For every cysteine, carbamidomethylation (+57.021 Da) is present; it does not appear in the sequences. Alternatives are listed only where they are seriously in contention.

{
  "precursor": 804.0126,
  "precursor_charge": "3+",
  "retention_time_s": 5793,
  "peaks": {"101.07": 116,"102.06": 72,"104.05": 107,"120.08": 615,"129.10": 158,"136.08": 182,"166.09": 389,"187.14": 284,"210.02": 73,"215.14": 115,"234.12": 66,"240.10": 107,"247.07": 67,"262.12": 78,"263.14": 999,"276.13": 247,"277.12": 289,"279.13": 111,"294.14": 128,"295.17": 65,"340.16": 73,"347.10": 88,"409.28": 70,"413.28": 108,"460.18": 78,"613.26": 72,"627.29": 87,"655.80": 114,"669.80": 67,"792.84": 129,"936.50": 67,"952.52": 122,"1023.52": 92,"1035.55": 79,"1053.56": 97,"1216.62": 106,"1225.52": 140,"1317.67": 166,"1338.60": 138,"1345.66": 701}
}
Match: TLDCTHPVEDGIMDAANFEQF (strong, 90%)
Mods: only the fixed ones
Calculated monoisotopic mass: 2409.0253 Da
Error: -3.9 ppm
Explained intensity: 42%
Cleavages seen: 6 of 20
Protein: Large ribosomal subunit protein eL22 (RPL22, P35268)
Protein's organism: Homo sapiens
Annotation:
Q immonium	101.07
E immonium	102.06
M immonium	104.05
F immonium	120.08
y1	166.09
a2	187.14
b2	215.14
y2-18	276.13
y2-17	277.12
y2	294.14
b11(2+)	613.26
b12(2+)	669.80
b14(2+)	792.84
b11	1225.52
b12	1338.60

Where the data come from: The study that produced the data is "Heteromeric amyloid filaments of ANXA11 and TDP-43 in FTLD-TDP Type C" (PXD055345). This sample is of Homo sapiens origin. Conditions of this sample: material: prefrontal cortex, sarkosyl-insoluble filament extract; clinical group: FTLD-TDP type C; extract: sarkosyl-insoluble, chymotrypsin digest; fraction: 2. Proteins were cut into peptides with chymotrypsin. The mass spectrometer used was Q Exactive Plus, with HCD as the fragmentation method.